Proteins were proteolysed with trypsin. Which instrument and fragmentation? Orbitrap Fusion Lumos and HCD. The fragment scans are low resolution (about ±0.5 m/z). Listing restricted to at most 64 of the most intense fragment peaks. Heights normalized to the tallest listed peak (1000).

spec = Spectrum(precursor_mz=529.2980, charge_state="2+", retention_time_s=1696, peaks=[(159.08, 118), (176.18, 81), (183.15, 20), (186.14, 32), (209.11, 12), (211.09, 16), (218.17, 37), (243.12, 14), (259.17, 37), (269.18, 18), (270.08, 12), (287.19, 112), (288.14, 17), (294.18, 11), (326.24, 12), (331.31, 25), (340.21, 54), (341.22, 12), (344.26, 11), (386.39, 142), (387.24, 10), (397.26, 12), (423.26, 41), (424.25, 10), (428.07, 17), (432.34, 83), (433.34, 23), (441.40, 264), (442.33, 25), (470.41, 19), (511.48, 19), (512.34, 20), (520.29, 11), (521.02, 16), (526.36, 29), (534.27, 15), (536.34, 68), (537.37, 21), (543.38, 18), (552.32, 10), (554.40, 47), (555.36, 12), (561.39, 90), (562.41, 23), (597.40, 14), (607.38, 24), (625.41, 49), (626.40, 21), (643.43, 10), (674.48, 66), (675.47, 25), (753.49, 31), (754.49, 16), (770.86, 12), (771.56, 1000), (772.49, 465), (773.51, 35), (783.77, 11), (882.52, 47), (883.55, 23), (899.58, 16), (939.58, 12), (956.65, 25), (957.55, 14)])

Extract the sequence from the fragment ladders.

The neutral mass of the precursor (m/z 529.2980, 2+) is 1056.581 Da.

y ladder (C-terminus first), start = water + proton (19.018):
y2 218.17: +199.15 = a gap that could be A + K/Q
y3 331.31: +113.14 = L/I
y4 432.34: +101.03 = T
y5 561.39: +129.05 = E
y6 674.48: +113.09 = L/I
y7 771.56: +97.08 = P
y9 956.65: +185.09 = a gap that could be A + N, or G + K/Q
Intact peptide (MH+) less the final y ion: 100.94 = T

b ladder (N-terminus first), start = proton (1.007):
b2 159.08: +158.07 = a gap that could be A + S, or G + T
b3 287.19: +128.11 = K/Q
b(n) 626.40: +339.21 = a stretch that the mass alone does not identify

Joining the ladders at b 159.08 and y 956.65: 57.13 = G

From these steps alone: TG(K/Q)PLETL<199.15>. Leu and Ile weigh the same, so both are written L.

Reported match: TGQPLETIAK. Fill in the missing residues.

AK weighs 199.132, for the gap of 199.15.
Whole peptide: calculated 1056.582 Da, measured 1056.581.

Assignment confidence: 0.99
Marked peaks:
159.08,b2
218.17,y2
259.17,a3
287.19,b3
331.31,y3
386.39,y7²⁺
432.34,y4
433.34,y4 13C
441.40,y8-H2O²⁺
561.39,y5
562.41,y5 13C
626.40,b6
674.48,y6
675.47,y6 13C
753.49,y7-H2O
771.56,y7
772.49,y7 13C
882.52,y8-NH3
956.65,y9
957.55,y9 13C